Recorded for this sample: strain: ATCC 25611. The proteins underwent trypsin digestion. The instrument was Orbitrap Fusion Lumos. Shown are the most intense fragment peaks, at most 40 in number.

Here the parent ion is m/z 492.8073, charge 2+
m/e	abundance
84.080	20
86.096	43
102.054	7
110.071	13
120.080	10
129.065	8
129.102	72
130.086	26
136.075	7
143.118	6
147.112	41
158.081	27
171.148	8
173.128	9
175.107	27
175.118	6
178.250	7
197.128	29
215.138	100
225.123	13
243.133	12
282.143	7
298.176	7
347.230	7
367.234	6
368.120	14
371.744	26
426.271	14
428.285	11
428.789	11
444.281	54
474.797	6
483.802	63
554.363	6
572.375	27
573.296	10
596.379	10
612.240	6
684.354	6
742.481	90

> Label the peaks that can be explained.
[(147.112, "y(1) +K"), (347.230, "y(3) +SI"), (444.281, "y(4) +P"), (572.375, "y(5) +K"), (742.481, "y(7) +GL"), (371.744, "y(7)^2"), (428.285, "y(8)^2 +I"), (243.133, "b(2) +EI"), (129.102, "y(1)-H2O"), (130.086, "y(1)-NH3"), (426.271, "y(4)-H2O"), (554.363, "y(5)-H2O"), (225.123, "b(2)-H2O"), (282.143, "b(3)-H2O"), (102.054, "a(1)"), (215.138, "a(2)"), (483.802, "precursor-H2O^2"), (298.176, "internal-PSI"), (84.080, "K-NH3 immonium"), (86.096, "L/I immonium"), (428.789, "y(8)^2 isotope")]

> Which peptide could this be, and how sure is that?
1) EIGLKPSIK (0.99)

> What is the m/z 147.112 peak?
m/z 147.112 corresponds to y(1), i.e. the last residue (K), charge 1+.

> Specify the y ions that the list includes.
y1, y3, y4, y5, y7 and y8.

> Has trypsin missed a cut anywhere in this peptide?
Zero.